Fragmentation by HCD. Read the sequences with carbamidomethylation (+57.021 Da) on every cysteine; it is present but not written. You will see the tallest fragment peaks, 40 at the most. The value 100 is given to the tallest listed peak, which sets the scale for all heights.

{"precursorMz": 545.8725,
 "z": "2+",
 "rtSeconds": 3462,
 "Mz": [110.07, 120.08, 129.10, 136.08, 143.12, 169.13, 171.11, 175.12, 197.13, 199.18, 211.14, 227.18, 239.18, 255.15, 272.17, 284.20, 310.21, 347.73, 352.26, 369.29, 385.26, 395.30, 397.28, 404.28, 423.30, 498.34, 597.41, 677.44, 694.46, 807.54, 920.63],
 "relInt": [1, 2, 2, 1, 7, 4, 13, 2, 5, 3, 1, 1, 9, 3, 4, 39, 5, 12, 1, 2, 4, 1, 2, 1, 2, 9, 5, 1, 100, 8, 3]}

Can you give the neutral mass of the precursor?
Result 1089.730 Da; calc: (m/z − 1.00728) × 2.

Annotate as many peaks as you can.
175.12 is y1 +R, 272.17 is y2 +P, 385.26 is y3 +L, 498.34 is y4 +L, 597.41 is y5 +V, 694.46 is y6 +P, 347.73 is y6^2+, 807.54 is y7 +L, 404.28 is y7^2+, 920.63 is y8 +L, 171.11 is b2 +GL, 284.20 is b3 +L, 397.28 is b4 +L, 255.15 is y2-NH3, 677.44 is y6-NH3, 143.12 is a2, 369.29 is a4, 169.13 is int PV-CO, 197.13 is int PV, 199.18 is int LL-CO, 211.14 is int LP, 227.18 is int LL, 310.21 is int LPV, 423.30 is int LLPV

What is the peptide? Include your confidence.
- GLLLPVLLPR [high]

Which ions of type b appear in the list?
b2, b3 and b4.

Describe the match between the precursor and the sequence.
Calculated m/z 545.8710 implies an error of +2.8 ppm.

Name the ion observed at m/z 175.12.
m/z 175.12 is y1: the last residue (R), charge 1+.

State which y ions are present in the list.
y1, y2, y3, y4, y5, y6, y7 and y8.